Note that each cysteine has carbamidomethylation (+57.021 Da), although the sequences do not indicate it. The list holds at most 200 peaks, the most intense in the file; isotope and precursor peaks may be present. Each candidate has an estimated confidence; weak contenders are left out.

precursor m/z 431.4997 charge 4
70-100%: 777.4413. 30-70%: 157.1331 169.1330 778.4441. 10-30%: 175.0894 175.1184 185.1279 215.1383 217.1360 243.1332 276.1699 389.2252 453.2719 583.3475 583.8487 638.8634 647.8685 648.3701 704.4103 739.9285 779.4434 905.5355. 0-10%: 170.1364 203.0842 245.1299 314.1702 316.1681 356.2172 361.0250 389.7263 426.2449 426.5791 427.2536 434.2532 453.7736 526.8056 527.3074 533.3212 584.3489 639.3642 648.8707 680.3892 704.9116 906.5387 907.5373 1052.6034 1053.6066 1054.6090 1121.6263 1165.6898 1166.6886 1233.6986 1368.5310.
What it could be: {"LMALELFKPFVMKR": 0.99}
PTMs: none
Calculated mass: 1721.9725 Da
Error: -1.6 ppm
Backbone bonds with an ion: 11 of 13
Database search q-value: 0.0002
Protein match: DNA-directed RNA polymerase subunit beta' (rpoC, A0QS66)
Position in protein: 446-459
Protein's organism: Mycolicibacterium smegmatis
Labelled peaks:
| m/z | ion |
|---|---|
| 157.1331 | int(AL-CO) |
| 175.0894 | int(MA-CO) |
| 175.1184 | y1 |
| 185.1279 | int(AL) |
| 203.0842 | int(MA) |
| 215.1383 | int(LE-CO) |
| 217.1360 | a2 |
| 243.1332 | int(LE) |
| 245.1299 | b2 |
| 276.1699 | int(FK) |
| 314.1702 | int(ALE) |
| 316.1681 | b3 |
| 356.2172 | int(LEL) |
| 389.2252 | y6++ |
| 389.7263 | y6++ 13C |
| 427.2536 | int(ALEL) |
| 434.2532 | y3 |
| 453.2719 | y7++ |
| 453.7736 | y7++ 13C |
| 526.8056 | y8++ |
| 527.3074 | y8++ 13C |
| 533.3212 | y4 |
| 583.3475 | y9++ |
| 583.8487 | y9++ 13C |
| 584.3489 | y9++ 13C2 |
| 638.8634 | y10-H2O++ |
| 639.3642 | y10-H2O++ 13C |
| 647.8685 | y10++ |
| 648.3701 | y10++ 13C |
| 648.8707 | y10++ 13C2 |
| 680.3892 | y5 |
| 704.4103 | y11++ |
| 704.9116 | y11++ 13C |
| 739.9285 | y12++ |
| 777.4413 | y6 |
| 778.4441 | y6 13C |
| 779.4434 | y6 13C2 |
| 905.5355 | y7 |
| 906.5387 | y7 13C |
| 907.5373 | y7 13C2 |
| 1052.6034 | y8 |
| 1053.6066 | y8 13C |
| 1054.6090 | y8 13C2 |
| 1165.6898 | y9 |
| 1166.6886 | y9 13C |

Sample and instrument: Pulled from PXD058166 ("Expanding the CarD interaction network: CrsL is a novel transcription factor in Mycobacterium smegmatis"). The sample was obtained from Mycolicibacterium smegmatis. The protein sample was treated with trypsin for digestion. Instrument: Orbitrap Fusion Lumos (fragmentation by HCD).